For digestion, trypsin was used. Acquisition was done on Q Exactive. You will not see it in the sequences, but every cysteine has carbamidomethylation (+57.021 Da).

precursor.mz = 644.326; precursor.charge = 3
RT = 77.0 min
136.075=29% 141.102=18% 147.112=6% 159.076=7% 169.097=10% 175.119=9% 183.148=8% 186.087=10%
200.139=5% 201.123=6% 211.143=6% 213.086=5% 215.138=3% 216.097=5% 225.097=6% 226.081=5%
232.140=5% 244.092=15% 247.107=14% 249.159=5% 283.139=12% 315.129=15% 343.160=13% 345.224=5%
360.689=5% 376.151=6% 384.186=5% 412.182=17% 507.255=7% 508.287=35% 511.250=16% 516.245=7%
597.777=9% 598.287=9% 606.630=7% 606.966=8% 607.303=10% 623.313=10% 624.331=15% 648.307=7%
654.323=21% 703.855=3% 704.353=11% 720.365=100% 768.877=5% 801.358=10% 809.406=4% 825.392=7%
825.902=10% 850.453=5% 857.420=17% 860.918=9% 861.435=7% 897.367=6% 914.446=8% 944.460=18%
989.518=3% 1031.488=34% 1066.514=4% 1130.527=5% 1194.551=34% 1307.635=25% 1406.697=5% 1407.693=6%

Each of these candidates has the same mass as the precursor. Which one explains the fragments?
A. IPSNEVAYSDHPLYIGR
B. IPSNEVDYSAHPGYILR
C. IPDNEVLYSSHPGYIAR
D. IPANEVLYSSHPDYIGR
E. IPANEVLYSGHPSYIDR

(D)
b and y ions matched in the spectrum: 6 for A, 3 for B, 5 for C, 21 for D and 14 for E.

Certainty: secure, 99%
Marked peaks: y6 (720.365), y4 (508.287), y10 (1194.551), y9 (1031.488), Y immonium (136.075), y11 (1307.635), y11++ (654.323), PA-CO internal (141.102), y8 (944.460), PANE internal (412.182), y7 (857.420), PANEV internal (511.250), NE internal (244.092), ANE internal (315.129), b6 (624.331), NEV internal (343.160), PAN internal (283.139), PA internal (169.097), b6-NH3 (607.303), y5 (623.313), AN internal (186.087), y15++ (860.918), y10++ (597.777), y1 (175.119), y16+++ isotope (606.966), a2 (183.148), b5-H2O (507.255), y9++ (516.245), y16+++ (606.630), y14++ (825.392), SH internal (225.097), y12 isotope (1407.693), PDY internal (376.151), b2 (211.143), NE-CO internal (216.097), y12 (1406.697), y6++ (360.689), PD internal (213.086), y2 (232.140), y3 (345.224), NE-H2O internal (226.081), y12++ (703.855)